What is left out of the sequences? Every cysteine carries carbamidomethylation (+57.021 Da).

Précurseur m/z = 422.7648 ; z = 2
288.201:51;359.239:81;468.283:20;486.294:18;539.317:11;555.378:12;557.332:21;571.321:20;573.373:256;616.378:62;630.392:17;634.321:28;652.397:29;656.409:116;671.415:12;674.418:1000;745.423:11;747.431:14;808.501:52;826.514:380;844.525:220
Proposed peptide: GLTK(hib)ALR [probable]
PTMs: hydroxyisobutyrylation on K4
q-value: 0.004
Protein: Chloride intracellular channel protein 5 (Clic5, Q8BXK9)
Location: 140-146
Annotation: 288.201 [y2], 359.239 [y3], 573.373 [y4], 674.418 [y5], 486.294 [b4], 557.332 [b5], 656.409 [y5-H2O], 468.283 [b4-H2O], 539.317 [b5-H2O], 652.397 [b6-H2O], 844.525 [parent]

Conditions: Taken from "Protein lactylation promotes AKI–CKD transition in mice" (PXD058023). The sample is from Mus musculus. Kidney tissue ground in liquid nitrogen and lysed in 8 M urea with deacetylase inhibitors (NAM, TSA). Proteins reduced with DTT, alkylated with iodoacetamide and digested with trypsin. Lactyl-lysine peptides enriched, analysed by LC-MS/MS on a timsTOF Pro. Sample details: material: kidney. Digestion was done with trypsin. Acquisition was done on timsTOF Pro. Charge deconvolution was applied to those fragments whose charge was readable.